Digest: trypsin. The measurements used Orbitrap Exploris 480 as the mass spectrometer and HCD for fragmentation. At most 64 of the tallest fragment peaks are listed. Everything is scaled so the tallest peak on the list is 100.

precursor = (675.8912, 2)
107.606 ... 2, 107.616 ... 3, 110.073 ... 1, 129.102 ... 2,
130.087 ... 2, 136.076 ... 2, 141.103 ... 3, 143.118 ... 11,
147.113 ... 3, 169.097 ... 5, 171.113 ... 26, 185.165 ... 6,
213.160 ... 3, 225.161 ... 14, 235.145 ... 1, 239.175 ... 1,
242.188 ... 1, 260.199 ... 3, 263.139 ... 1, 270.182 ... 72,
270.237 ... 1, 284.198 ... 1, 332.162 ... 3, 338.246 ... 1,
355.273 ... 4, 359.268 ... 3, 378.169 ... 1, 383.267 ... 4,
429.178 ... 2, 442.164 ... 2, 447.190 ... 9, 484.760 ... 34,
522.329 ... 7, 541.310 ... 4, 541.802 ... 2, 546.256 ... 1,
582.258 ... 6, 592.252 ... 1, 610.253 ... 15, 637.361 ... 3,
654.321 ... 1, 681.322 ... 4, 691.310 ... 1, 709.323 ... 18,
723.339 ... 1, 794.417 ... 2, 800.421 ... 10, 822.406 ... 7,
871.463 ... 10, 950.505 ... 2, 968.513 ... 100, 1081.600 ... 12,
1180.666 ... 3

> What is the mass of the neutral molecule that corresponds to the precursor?
Subtract 1.00728 from the m/z and multiply the result by 2: 1349.768 Da.

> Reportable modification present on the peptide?
No, none.

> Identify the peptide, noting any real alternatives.
GLVLPAYDYVLK - high, 99%

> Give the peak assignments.
y8 (968.513), b3 (270.182), y8(2+) (484.760), b2 (171.113), int(PAYDYV) (709.323), int(PAYDY) (610.253), y9 (1081.600), a2 (143.118), y6 (800.421), y7 (871.463), int(PAYD) (447.190), y4 (522.329), int(LV-28) (185.165), int(PA) (169.097), b4 (383.267), a4 (355.273), int(PAY) (332.162), y5 (637.361), int(LV) (213.160), y1 (147.113), int(PA-28) (141.103), y10 (1180.666), y2 (260.199), y3 (359.268), int(YDY) (442.164), y1-18 (129.102), y8-18 (950.505), y1-17 (130.087), Imm-Y (136.076), int(YV-28) (235.145), int(DYV) (378.169), a3 (242.188), int(YV) (263.139)

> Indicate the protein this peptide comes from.
Glycine--tRNA ligase alpha subunit (glyQ, A0A6N7INN6, Desulfofundulus thermobenzoicus), residues 227 to 238 (shared; other genes: 1).

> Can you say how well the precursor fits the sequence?
The expected m/z is 675.8870, making the error +6.2 ppm.